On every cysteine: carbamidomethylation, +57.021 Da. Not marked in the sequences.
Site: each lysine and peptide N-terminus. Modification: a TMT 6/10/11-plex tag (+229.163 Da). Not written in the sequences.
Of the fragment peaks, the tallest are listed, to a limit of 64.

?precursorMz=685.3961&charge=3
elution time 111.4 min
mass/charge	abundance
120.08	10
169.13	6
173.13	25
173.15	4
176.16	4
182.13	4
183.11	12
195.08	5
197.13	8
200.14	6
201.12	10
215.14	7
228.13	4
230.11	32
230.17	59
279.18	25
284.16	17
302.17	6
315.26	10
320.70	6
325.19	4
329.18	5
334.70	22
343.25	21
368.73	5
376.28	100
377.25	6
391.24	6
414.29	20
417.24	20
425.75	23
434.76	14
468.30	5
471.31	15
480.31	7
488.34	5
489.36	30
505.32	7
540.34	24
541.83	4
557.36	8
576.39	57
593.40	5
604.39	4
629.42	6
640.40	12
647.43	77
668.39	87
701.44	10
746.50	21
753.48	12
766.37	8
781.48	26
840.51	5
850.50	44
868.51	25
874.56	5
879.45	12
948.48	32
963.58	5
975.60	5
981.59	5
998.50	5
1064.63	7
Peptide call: LAGS[Phospho]QLSITQVASIK
Probability: 99%
Elemental formula: C82[13C]8H159N20[15N]2O29P
Calculated monoisotopic mass: 2053.1590 Da
Matched intensity: 71%
Cleavages seen: 12 of 14
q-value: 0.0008
Protein match: RAS protein activator like 2 (Rasal2, E9PW37)
Location: 880-894
Taxon: Mus musculus
Stretches of unproven order: S4-Q5, S7-I8
Peak annotations:
376.28,y1
489.36,y2
576.39,y3
647.43,y4
746.50,y5
874.56,y6
975.60,y7
343.25,b1
414.29,b2
471.31,b3
766.37,b5
879.45,b6
629.42,y4-H2O
540.34,b4-H3PO4
668.39,b5-H3PO4
781.48,b6-H3PO4
868.51,b7-H3PO4
948.48,b7-H2O
981.59,b8-H3PO4
315.26,a1
173.13,internal-LS-CO
183.11,internal-LS-H2O
197.13,internal-IT-H2O
200.14,internal-QV-CO
201.12,internal-LS
215.14,internal-IT
228.13,internal-QV
230.11,internal-TQ
284.16,internal-SIT-H2O
302.17,internal-SIT
329.18,internal-QLS
230.17,whole tag

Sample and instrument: Sample species: Mus musculus. Sample details: material: cultured cortical neurons; time: 14-15 days in vitro; medium: Basal Medium Eagle with B-27, FBS, glucose, L-glutamine; extract: phosphopeptide enrichment; mixed conditions: control vector (channels 126-128C) and Slk knockdown shRNA (channels 129N-131). Proteins were cut into peptides with trypsin. MS instrument: Q Exactive | fragmentation: HCD.